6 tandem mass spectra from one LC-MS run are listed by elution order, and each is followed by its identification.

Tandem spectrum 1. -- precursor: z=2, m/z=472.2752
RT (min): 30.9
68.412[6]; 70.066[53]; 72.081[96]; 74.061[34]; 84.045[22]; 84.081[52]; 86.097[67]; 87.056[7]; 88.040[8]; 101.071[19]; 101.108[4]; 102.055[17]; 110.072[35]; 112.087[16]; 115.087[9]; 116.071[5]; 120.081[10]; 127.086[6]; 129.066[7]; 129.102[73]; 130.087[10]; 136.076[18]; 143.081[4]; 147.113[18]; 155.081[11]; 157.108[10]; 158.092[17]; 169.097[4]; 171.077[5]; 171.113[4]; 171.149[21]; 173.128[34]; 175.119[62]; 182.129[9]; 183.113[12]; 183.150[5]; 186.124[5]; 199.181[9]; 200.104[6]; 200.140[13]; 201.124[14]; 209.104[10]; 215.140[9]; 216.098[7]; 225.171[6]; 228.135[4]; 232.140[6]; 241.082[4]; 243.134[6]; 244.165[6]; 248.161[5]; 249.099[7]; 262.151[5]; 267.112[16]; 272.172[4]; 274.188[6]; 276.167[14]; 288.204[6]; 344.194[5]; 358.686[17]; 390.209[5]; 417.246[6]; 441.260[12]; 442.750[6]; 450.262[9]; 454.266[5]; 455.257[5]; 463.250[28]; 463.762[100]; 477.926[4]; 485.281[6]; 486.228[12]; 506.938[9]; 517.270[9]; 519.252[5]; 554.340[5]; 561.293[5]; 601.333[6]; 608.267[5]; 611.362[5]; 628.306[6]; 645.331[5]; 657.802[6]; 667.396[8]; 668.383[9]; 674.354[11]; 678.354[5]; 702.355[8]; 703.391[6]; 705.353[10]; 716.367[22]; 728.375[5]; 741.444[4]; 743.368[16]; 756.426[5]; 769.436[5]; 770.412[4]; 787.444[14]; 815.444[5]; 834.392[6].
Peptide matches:
* RLGGGLGGTR (99%)
Mass error: -0.1 ppm | Intensity explained: 29% | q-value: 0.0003 | Order not shown by the fragments: none
Interpreted peaks:
m/z 175.119: y1 +R
m/z 276.167: y2 +T
m/z 390.209: y4 +GG
m/z 674.354: y8
m/z 787.444: y9 +L
m/z 441.260: b5
m/z 554.340: b6 +L
m/z 611.362: b7 +G
m/z 668.383: b8 +G
m/z 769.436: b9 +T
m/z 157.108: y1-H2O
m/z 158.092: y1-NH3
m/z 485.281: y5-H2O
m/z 770.412: y9-NH3
m/z 463.762: precursor-NH3++
m/z 216.098: GGT internal
m/z 228.135: LGG internal
m/z 74.061: imm(T)
m/z 86.097: imm(L/I)
m/z 112.087: imm(R-NH3)

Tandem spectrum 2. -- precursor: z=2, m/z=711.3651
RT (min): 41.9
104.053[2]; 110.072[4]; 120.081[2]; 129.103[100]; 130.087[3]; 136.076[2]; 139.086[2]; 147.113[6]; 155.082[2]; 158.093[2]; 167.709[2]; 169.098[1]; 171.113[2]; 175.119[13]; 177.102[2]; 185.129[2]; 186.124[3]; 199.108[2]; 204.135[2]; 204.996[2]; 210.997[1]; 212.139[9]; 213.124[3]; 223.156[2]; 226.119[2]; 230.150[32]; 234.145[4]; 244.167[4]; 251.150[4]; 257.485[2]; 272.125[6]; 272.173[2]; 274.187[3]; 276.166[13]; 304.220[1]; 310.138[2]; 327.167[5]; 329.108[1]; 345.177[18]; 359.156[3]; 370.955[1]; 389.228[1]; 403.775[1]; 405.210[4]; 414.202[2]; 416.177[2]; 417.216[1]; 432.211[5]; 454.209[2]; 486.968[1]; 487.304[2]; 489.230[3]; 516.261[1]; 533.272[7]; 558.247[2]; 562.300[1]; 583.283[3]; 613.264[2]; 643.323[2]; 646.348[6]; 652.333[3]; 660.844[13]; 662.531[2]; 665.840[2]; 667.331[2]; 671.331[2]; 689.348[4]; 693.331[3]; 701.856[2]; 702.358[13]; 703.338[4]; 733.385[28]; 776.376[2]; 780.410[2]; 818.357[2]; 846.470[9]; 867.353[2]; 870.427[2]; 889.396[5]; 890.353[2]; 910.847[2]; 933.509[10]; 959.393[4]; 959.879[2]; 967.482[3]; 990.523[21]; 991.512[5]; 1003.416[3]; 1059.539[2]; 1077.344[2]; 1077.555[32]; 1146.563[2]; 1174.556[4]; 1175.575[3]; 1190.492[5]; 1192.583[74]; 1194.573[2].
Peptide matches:
* TKDSGSISLQETR (99%)
Mass error: -0.1 ppm | Intensity explained: 57% | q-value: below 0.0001 | Order not shown by the fragments: none
Interpreted peaks:
m/z 175.119: y1 +R
m/z 276.166: y2 +T
m/z 405.210: y3 +E
m/z 533.272: y4 +Q
m/z 646.348: y5 +L
m/z 733.385: y6 +S
m/z 846.470: y7 +I
m/z 933.509: y8 +S
m/z 990.523: y9 +G
m/z 1077.555: y10 +S
m/z 1192.583: y11 +D
m/z 660.844: y12++ +K
m/z 230.150: b2 +TK
m/z 345.177: b3 +D
m/z 432.211: b4 +S
m/z 489.230: b5 +G
m/z 689.348: b7 +SI
m/z 776.376: b8 +S
m/z 1146.563: b11 +LQE
m/z 158.093: y1-NH3
m/z 1059.539: y10-H2O
m/z 652.333: y12-NH3++
m/z 212.139: b2-H2O
m/z 213.124: b2-NH3
m/z 327.167: b3-H2O
m/z 414.202: b4-H2O
m/z 558.247: b6-H2O
m/z 671.331: b7-H2O
m/z 702.358: precursor-H2O++
m/z 359.156: QET internal

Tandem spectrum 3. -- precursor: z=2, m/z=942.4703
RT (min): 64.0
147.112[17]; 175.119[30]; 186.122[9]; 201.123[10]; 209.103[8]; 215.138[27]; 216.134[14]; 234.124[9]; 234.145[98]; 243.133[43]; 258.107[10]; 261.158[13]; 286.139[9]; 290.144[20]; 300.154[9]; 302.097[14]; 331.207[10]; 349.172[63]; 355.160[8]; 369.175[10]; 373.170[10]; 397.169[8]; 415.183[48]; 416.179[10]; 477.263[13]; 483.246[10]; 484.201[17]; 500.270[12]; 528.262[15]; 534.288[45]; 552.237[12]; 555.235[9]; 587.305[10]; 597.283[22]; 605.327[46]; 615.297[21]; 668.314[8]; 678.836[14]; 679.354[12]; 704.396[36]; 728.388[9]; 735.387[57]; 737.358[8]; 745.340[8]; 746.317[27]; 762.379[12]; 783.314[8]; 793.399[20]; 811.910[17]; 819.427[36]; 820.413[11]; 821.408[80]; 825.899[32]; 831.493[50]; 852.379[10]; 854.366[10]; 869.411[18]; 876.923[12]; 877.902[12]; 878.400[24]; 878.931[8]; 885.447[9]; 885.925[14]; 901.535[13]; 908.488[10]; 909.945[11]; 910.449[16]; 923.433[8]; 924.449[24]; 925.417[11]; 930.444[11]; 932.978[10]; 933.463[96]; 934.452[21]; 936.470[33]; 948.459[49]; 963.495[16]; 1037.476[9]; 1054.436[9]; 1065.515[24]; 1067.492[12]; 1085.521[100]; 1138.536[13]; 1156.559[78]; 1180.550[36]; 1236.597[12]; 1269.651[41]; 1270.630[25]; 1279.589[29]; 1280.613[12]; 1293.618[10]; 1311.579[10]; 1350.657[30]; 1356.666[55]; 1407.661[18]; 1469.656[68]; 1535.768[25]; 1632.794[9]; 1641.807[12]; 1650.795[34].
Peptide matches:
* LEGDLSLAHEDVAGKDSK (99%)
Mass error: -0.6 ppm | Intensity explained: 68% | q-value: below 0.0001 | Order not shown by the fragments: none
Interpreted peaks:
m/z 147.112: y1 +K
m/z 234.145: y2 +S
m/z 349.172: y3 +D
m/z 477.263: y4 +K
m/z 534.288: y5 +G
m/z 605.327: y6 +A
m/z 704.396: y7 +V
m/z 819.427: y8 +D
m/z 948.459: y9 +E
m/z 1085.521: y10 +H
m/z 1156.559: y11 +A
m/z 1269.651: y12 +L
m/z 1356.666: y13 +S
m/z 678.836: y13++
m/z 735.387: y14++ +L
m/z 1641.807: y16 +GD
m/z 821.408: y16++
m/z 885.925: y17++ +E
m/z 243.133: b2 +LE
m/z 300.154: b3 +G
m/z 415.183: b4 +D
m/z 528.262: b5 +L
m/z 615.297: b6 +S
m/z 728.388: b7 +L
m/z 936.470: b9 +AH
m/z 1065.515: b10 +E
m/z 1180.550: b11 +D
m/z 1350.657: b13 +VA
m/z 1407.661: b14 +G
m/z 1535.768: b15 +K
m/z 1650.795: b16 +D
m/z 825.899: b16++
m/z 869.411: b17++ +S
m/z 216.134: y2-H2O
m/z 587.305: y6-H2O
m/z 930.444: y9-H2O
m/z 1067.492: y10-H2O
m/z 1138.536: y11-H2O
m/z 876.923: y17-H2O++
m/z 397.169: b4-H2O
m/z 597.283: b6-H2O
m/z 1632.794: b16-H2O
m/z 215.138: a2
m/z 500.270: a5
m/z 908.488: a9
m/z 933.463: precursor-H2O++
m/z 186.122: GK internal
m/z 201.123: LS internal
m/z 209.103: AH internal
m/z 286.139: GDL internal
m/z 302.097: EGD internal
m/z 373.170: GDLS internal

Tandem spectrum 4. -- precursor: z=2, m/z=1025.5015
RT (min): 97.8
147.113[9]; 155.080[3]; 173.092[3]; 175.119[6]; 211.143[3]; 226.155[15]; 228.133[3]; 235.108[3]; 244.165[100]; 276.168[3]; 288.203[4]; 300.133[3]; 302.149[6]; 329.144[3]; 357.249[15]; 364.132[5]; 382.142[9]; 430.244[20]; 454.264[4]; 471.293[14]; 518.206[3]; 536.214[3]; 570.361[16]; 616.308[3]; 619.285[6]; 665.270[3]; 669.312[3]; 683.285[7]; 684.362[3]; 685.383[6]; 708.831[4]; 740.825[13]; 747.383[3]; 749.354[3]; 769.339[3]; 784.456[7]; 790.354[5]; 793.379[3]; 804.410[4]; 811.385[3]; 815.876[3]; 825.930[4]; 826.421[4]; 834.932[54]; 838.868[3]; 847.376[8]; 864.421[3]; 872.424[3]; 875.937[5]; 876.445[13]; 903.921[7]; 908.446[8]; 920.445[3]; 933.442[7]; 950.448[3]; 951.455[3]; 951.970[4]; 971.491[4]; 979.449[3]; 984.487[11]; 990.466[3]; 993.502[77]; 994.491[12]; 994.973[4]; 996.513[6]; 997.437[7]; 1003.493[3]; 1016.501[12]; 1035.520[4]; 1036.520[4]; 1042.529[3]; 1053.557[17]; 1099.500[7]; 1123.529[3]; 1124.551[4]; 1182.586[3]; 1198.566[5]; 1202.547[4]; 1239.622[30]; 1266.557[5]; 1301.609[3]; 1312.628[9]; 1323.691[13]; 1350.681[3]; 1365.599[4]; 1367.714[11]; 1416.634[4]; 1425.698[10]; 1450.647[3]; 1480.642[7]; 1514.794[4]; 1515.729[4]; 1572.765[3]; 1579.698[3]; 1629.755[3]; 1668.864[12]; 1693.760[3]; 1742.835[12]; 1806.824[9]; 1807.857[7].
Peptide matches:
* FSM(+15.99)PGFKGEGPDVDVNLPK (99%)
Mass error: +0.4 ppm | Intensity explained: 79% | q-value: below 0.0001 | Order not shown by the fragments: P4-G5, G10-D12
Interpreted peaks:
m/z 147.113: y1 +K
m/z 244.165: y2 +P
m/z 357.249: y3 +L
m/z 471.293: y4 +N
m/z 570.361: y5 +V
m/z 685.383: y6 +D
m/z 784.456: y7 +V
m/z 1053.557: y10 +GPD
m/z 1182.586: y11 +E
m/z 1239.622: y12 +G
m/z 1367.714: y13 +K
m/z 684.362: y13++
m/z 1514.794: y14 +F
m/z 1668.864: y16 +PG
m/z 834.932: y16++
m/z 908.446: y17++ +M(+15.99)
m/z 951.970: y18++ +S
m/z 235.108: b2 +FS
m/z 382.142: b3 +M(+15.99)
m/z 536.214: b5 +PG
m/z 683.285: b6 +F
m/z 811.385: b7 +K
m/z 997.437: b9 +GE
m/z 1266.557: b12 +GPD
m/z 1365.599: b13 +V
m/z 1480.642: b14 +D
m/z 740.825: b14++
m/z 1579.698: b15 +V
m/z 790.354: b15++
m/z 1693.760: b16 +N
m/z 847.376: b16++
m/z 1806.824: b17 +L
m/z 903.921: b17++
m/z 226.155: y2-H2O
m/z 454.264: y4-NH3
m/z 1036.520: y10-NH3
m/z 1350.681: y13-NH3
m/z 825.930: y16-H2O++
m/z 826.421: y16-NH3++
m/z 876.445: y17-CH4SO++
m/z 364.132: b3-H2O
m/z 518.206: b5-H2O
m/z 619.285: b6-CH4SO
m/z 665.270: b6-H2O
m/z 747.383: b7-CH4SO
m/z 793.379: b7-H2O
m/z 933.442: b9-CH4SO
m/z 979.449: b9-H2O
m/z 990.466: b10-CH4SO
m/z 1202.547: b12-CH4SO
m/z 1301.609: b13-CH4SO
m/z 1416.634: b14-CH4SO
m/z 1629.755: b16-CH4SO
m/z 838.868: b16-NH3++
m/z 1742.835: b17-CH4SO
m/z 993.502: precursor-CH4SO++
m/z 1016.501: precursor-H2O++
m/z 155.080: PG internal
m/z 211.143: LP internal
m/z 228.133: NL internal
m/z 276.168: FK internal
m/z 302.149: PGF internal
m/z 329.144: DVN internal
m/z 430.244: PGFK internal
m/z 616.308: PGFKGE internal

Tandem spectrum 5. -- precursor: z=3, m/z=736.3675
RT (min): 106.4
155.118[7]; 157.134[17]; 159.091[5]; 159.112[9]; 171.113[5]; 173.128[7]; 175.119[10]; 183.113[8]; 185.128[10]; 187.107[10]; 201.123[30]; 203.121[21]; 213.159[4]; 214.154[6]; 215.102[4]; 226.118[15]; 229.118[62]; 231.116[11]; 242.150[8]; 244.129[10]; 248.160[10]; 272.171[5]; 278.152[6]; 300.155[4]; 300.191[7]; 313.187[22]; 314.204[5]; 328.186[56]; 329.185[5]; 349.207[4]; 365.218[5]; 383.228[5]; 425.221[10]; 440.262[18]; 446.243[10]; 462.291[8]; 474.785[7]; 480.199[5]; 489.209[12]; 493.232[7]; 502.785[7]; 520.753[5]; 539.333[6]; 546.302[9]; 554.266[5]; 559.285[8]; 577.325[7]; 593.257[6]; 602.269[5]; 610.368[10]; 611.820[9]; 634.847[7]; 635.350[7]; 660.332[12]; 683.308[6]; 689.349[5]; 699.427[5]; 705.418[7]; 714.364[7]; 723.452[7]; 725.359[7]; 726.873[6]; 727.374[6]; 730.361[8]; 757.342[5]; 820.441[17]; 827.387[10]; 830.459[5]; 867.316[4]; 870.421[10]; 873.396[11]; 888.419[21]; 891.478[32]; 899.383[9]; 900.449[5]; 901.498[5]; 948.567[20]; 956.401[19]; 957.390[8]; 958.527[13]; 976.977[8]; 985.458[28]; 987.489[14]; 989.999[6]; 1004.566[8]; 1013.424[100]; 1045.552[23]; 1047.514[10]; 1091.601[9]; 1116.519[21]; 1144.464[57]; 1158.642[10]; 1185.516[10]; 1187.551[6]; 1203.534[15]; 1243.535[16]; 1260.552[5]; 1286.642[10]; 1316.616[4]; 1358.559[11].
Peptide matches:
* LDGGRLEEDMSLADKDLTTK (99%)
Mass error: +0.9 ppm | Intensity explained: 30% | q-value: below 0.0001 | Order not shown by the fragments: G3-E8, T19-K20
Interpreted peaks:
m/z 248.160: y2 +TK
m/z 349.207: y3 +T
m/z 462.291: y4 +L
m/z 577.325: y5 +D
m/z 705.418: y6 +K
m/z 820.441: y7 +D
m/z 891.478: y8 +A
m/z 446.243: y8++
m/z 1004.566: y9 +L
m/z 502.785: y9++
m/z 1091.601: y10 +S
m/z 546.302: y10++
m/z 611.820: y11++ +M
m/z 989.999: y18++
m/z 1047.514: y19++ +D
m/z 229.118: b2 +LD
m/z 870.421: b8
m/z 985.458: b9 +D
m/z 493.232: b9++
m/z 1203.534: b11 +MS
m/z 602.269: b11++
m/z 1316.616: b12 +L
m/z 873.396: b16++
m/z 660.332: y12-H2O++
m/z 1185.516: b11-H2O
m/z 593.257: b11-H2O++
m/z 201.123: a2
m/z 730.361: precursor-H2O+++
m/z 300.155: LAD internal
Probably co-isolated: MVAADNQDTSNLPQLAVPAPR (3+, m/z 736.71): y1 175.119, b2 231.116, y2 272.171, y4 440.262, y5 539.333, y6 610.368, y7 723.452, y9 948.567, b12 1260.552

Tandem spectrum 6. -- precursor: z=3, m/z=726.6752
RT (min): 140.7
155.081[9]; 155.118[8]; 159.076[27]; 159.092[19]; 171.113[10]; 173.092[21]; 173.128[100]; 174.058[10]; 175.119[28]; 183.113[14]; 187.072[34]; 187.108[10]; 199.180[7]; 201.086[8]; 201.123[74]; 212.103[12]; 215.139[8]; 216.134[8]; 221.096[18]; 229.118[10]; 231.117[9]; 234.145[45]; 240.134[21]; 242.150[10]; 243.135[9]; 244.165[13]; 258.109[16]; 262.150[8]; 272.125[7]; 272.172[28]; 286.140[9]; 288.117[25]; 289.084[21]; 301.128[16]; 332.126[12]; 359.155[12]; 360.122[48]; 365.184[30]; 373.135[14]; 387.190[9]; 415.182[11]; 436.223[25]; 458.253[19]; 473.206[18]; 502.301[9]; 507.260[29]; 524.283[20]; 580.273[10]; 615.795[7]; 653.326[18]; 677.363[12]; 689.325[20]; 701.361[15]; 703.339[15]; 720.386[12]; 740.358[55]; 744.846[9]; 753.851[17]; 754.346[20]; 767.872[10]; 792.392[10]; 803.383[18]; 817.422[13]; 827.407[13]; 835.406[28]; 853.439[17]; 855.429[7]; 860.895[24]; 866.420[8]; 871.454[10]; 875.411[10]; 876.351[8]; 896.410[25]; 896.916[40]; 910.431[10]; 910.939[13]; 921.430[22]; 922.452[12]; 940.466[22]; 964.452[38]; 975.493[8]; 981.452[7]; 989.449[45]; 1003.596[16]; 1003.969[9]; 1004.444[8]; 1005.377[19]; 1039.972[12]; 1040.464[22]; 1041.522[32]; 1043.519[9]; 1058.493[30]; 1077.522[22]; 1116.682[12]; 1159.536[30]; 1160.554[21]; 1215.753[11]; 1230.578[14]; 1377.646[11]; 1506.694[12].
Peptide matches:
* VTGEADVEFATHEDAVAAMSK (99%)
Mass error: +4.2 ppm | Intensity explained: 46% | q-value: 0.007 | Order not shown by the fragments: G3-E4, A15-V16, S20-K21
Interpreted peaks:
m/z 234.145: y2 +SK
m/z 365.184: y3 +M
m/z 436.223: y4 +A
m/z 507.260: y5 +A
m/z 677.363: y7 +AV
m/z 792.392: y8 +D
m/z 921.430: y9 +E
m/z 1058.493: y10 +H
m/z 1159.536: y11 +T
m/z 580.273: y11++
m/z 1230.578: y12 +A
m/z 615.795: y12++
m/z 1377.646: y13 +F
m/z 689.325: y13++
m/z 1506.694: y14 +E
m/z 753.851: y14++
m/z 803.383: y15++ +V
m/z 860.895: y16++ +D
m/z 896.410: y17++ +A
m/z 989.449: y19++ +GE
m/z 1039.972: y20++ +T
m/z 201.123: b2 +VT
m/z 387.190: b4 +GE
m/z 216.134: y2-H2O
m/z 744.846: y14-H2O++
m/z 183.113: b2-H2O
m/z 240.134: b3-H2O
m/z 173.128: a2
m/z 242.150: AVA internal
m/z 258.109: GEA internal
m/z 286.140: ADV internal
m/z 288.117: TGE internal
m/z 359.155: TGEA internal
m/z 373.135: GEAD internal
m/z 415.182: EADV internal
m/z 754.346: y14++ iso1
m/z 896.916: y17++ iso1

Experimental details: Species in the dataset: Homo sapiens and Mus musculus. Proteolytic enzyme: trypsin. The instrument in this experiment was Q Exactive.